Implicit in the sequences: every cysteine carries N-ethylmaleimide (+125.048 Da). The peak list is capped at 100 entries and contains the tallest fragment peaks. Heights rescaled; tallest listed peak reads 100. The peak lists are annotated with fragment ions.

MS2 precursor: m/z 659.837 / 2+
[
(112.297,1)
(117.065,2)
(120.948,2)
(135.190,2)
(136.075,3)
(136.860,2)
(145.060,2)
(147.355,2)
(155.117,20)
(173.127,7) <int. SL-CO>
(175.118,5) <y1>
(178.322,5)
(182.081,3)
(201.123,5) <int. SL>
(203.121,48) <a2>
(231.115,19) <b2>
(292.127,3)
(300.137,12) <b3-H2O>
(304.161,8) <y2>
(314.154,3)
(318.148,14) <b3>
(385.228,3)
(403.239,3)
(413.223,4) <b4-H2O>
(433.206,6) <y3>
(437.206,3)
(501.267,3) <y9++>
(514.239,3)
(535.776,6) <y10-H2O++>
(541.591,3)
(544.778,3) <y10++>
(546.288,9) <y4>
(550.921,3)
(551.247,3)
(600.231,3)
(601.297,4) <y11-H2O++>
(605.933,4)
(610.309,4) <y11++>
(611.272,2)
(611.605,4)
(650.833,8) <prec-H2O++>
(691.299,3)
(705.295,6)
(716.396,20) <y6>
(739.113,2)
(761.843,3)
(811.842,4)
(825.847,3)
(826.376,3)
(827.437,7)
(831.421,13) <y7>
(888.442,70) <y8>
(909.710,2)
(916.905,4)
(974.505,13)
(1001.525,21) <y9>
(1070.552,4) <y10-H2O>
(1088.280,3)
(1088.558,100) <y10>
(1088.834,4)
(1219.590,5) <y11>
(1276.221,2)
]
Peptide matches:
1. VMSLGDGLLEER, probability 0.99
Molecular formula: C55H95N15O20S | Calculated monoisotopic mass: 1317.6599 Da | Cleavages seen: 10 of 11 | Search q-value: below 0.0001 | Measured neutral mass: 1317.659 Da

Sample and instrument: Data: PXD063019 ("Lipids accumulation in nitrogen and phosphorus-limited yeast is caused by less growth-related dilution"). Species in the dataset: Yarrowia lipolytica and Rhodotorula toruloides. The peptides come from proteins digested with trypsin. Tandem mass spectra were obtained by HCD.